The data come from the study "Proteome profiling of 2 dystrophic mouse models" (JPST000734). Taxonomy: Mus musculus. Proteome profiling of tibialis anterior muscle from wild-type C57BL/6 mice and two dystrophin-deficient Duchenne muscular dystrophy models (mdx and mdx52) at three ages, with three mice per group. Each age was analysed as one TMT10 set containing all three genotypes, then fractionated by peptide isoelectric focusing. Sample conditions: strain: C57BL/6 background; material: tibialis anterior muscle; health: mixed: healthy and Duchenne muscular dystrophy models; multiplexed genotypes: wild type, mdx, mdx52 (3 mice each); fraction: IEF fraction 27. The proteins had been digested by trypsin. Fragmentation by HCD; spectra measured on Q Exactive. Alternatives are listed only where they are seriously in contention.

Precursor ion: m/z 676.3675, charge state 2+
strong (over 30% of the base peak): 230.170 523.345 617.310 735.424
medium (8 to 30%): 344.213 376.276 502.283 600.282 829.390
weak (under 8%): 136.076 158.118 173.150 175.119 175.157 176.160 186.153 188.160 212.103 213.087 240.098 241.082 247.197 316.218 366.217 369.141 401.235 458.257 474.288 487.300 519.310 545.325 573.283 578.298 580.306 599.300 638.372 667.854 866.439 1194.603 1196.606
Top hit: [TMT6plex]-NGTDPDFK[TMT6plex]
Reliability: very high, 99%
Modified residues: a TMT 6/10/11-plex tag on the N-terminus and a TMT 6/10/11-plex tag on K8; Error: +1.4 ppm; Bonds covered: 7 of 7; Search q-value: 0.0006; From protein: Protein diaphanous homolog 1 (Diaph1, O08808); Species: Mus musculus; Precursor neutral mass: 1350.720 Da; Order taken from the database: none
Identified fragments:
ion	m/z
int(DP)	213.087
whole tag	230.170
a1	316.218
b1	344.213
y1	376.276
b2	401.235
a3	474.288
b3	502.283
y2	523.345
b4-H2O	599.300
b4-NH3	600.282
b4	617.310
y3	638.372
p-NH3^2	667.854
y4	735.424
b6	829.390